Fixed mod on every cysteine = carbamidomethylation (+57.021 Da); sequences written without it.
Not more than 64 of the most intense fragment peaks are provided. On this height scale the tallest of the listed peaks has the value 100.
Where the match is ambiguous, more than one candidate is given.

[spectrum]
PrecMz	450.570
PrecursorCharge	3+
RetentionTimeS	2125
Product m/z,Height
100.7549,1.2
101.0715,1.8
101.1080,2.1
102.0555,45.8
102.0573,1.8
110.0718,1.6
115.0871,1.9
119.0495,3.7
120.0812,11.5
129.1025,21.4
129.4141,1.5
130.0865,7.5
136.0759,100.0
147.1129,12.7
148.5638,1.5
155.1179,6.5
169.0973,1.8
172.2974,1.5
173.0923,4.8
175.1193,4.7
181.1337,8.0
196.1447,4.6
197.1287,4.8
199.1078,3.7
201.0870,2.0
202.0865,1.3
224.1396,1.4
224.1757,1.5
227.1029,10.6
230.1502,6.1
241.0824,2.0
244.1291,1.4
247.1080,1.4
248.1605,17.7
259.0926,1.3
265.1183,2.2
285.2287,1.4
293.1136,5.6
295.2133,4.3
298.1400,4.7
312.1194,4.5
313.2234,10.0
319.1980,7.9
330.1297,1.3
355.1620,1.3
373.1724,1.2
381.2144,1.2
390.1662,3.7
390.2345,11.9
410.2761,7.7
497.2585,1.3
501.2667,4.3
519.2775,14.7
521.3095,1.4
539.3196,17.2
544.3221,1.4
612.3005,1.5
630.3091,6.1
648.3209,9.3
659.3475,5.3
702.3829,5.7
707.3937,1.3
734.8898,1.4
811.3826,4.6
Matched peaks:
a1+	101.1080
immonium E	102.0555
y1-H2O+	129.1025
y1-NH3+	130.0865
immonium Y	136.0759
y1+	147.1129
int(AP)	169.0973
int(AT)	173.0923
b4-NH3++	197.1287
int(PE-CO)	199.1078
int(EA)	201.0870
b2-H2O+	224.1757
int(PE)	227.1029
y2-H2O+	230.1502
int(EE-H2O)	241.0824
int(AAT)	244.1291
y2+	248.1605
int(EE)	259.0926
int(EY-CO)	265.1183
a3+	285.2287
int(EY)	293.1136
b3-H2O+	295.2133
int(APE)	298.1400
int(EEA-H2O)	312.1194
b3+	313.2234
y3+	319.1980
int(EEA)	330.1297
int(EAAT)	373.1724
int(PEY)	390.1662
y4+	390.2345
b4+	410.2761
y5-H2O+	501.2667
y5+	519.2775
b5-H2O+	521.3095
b5+	539.3196
y6-H2O+	630.3091
y6+	648.3209
b6+	702.3829
y7+	811.3826
Sequences that fit: {"KLAPEYEEAATK": "99%"}
Modifications: none | Molecular formula: C60H96N14O21 | Monoisotopic mass: 1348.6874 Da | Explained intensity: 84% | Bonds covered: 9 of 11 | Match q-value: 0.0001

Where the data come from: The sample was digested using trypsin. MS/MS acquired on Q Exactive.